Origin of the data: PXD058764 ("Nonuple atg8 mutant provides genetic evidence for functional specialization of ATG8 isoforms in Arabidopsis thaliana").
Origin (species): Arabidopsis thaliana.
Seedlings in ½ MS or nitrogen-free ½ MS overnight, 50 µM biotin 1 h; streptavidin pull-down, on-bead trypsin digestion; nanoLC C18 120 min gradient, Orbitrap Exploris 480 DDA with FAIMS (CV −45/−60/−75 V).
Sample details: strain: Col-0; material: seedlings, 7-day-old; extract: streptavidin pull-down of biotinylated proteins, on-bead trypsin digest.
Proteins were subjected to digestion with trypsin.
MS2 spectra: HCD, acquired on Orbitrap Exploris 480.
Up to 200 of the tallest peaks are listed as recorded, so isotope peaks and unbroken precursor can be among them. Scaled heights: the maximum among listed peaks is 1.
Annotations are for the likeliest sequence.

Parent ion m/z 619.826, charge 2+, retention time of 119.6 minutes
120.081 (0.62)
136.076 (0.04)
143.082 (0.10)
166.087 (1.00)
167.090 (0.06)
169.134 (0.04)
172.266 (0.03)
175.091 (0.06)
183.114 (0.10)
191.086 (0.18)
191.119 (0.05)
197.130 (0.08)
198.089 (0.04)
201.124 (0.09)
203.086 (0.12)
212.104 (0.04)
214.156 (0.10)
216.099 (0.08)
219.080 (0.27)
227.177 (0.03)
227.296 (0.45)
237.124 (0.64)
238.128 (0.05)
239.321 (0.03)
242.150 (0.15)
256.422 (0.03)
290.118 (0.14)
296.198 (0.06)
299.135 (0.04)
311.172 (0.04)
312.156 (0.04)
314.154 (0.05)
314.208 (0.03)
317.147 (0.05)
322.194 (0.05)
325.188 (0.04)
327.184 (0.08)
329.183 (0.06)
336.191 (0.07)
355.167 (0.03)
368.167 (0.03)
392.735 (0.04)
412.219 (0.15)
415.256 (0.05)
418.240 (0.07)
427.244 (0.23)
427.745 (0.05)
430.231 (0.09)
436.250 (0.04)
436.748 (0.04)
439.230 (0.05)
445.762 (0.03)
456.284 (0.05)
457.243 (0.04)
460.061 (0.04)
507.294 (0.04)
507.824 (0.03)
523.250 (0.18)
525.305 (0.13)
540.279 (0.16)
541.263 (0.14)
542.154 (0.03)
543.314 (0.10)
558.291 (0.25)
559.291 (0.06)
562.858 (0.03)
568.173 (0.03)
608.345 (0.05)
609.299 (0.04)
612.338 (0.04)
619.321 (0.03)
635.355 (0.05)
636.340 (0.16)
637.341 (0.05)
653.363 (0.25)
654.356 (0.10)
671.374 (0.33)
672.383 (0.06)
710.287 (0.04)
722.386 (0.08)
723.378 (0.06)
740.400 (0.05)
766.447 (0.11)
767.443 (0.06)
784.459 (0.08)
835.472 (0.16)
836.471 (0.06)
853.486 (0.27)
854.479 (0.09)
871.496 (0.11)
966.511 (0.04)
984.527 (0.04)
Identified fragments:
- 166.09: y1 +F
- 237.12: y2 +A
- 368.17: y3 +M
- 242.15: b2 +QL
- 329.18: b3 +S
- 457.24: b4 +Q
- 558.29: b5 +T
- 671.37: b6 +L
- 784.46: b7 +I
- 871.50: b8 +S
- 311.17: b3-H2O
- 312.16: b3-NH3
- 439.23: b4-H2O
- 540.28: b5-H2O
- 541.26: b5-NH3
- 653.36: b6-H2O
- 766.45: b7-H2O
- 853.49: b8-H2O
- 984.53: b9-H2O
- 214.16: a2
- 175.09: int(MA-CO)
- 183.11: int(LS-H2O)
- 191.09: int(SM-CO)
- 198.09: int(SQ-H2O)
- 201.12: int(LS)
- 203.09: int(MA)
- 216.10: int(SQ)
- 219.08: int(SM)
- 227.18: int(LI)
- 290.12: int(SMA)
- 296.20: int(LIS-H2O)
- 299.14: int(SQT-H2O)
- 314.21: int(LIS)
- 317.15: int(SQT)
- 415.26: int(TLIS)
- 430.23: int(LSQT)
- 456.28: int(QTLI)
- 120.08: imm. F
- 167.09: y1 isotope
- 238.13: y2 isotope
- 559.29: b5 isotope
- 672.38: b6 isotope
Best candidate: QLSQTLISMAF (99%)
Mods: none
Elemental formula: C55H91N13O17S
Matched intensity: 63%
Bond coverage: 9 of 10
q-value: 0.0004
Order taken from the database: Q1-L2